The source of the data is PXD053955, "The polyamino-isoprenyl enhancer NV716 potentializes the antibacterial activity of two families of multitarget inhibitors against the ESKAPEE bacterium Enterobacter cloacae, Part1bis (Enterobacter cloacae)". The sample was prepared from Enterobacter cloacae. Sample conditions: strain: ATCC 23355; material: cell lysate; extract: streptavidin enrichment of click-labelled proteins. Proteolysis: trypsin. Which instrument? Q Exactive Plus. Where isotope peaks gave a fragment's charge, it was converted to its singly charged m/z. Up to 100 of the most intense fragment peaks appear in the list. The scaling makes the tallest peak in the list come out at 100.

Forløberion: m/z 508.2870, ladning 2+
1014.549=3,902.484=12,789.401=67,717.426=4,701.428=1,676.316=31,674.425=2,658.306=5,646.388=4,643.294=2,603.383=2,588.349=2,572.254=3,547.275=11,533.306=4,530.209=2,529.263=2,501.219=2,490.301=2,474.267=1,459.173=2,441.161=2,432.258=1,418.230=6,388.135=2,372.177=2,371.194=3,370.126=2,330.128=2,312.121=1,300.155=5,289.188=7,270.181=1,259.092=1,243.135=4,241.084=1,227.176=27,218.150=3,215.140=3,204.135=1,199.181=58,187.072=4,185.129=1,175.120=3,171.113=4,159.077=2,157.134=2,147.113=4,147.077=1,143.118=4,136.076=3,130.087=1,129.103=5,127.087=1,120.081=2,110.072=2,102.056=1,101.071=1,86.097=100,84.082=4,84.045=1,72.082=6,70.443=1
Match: LLIEEEAAK, probability 0.99
Molecular formula: C45H78N10O16
Theoretical neutral mass: 1014.5597 Da
Error: -0.3 ppm
Matched intensity: 81%
Source protein: ATP-dependent protease ATPase subunit HslU (hslU, A0A144L5S5)
Protein's organism: Enterobacter cloacae
Measured neutral mass: 1014.559 Da
Residues the ladder does not order: none
Fragment annotation:
84.045	imm E-H2O
84.082	imm K-NH3
86.097	imm L/I
102.056	imm E
129.103	y1-H2O
130.087	y1-NH3
147.113	y1
199.181	a2
215.140	internal IE-CO
218.150	y2
227.176	b2
241.084	internal EE-H2O
243.135	internal IE
259.092	internal EE
289.188	y3
312.121	internal EEA-H2O
330.128	internal EEA
370.126	internal EEE-H2O
372.177	internal IEE
388.135	internal EEE
418.230	y4
459.173	internal EEEA
501.219	internal IEEE
529.263	y5-H2O
547.275	y5
658.306	y6-H2O
676.316	y6
789.401	y7
902.484	y8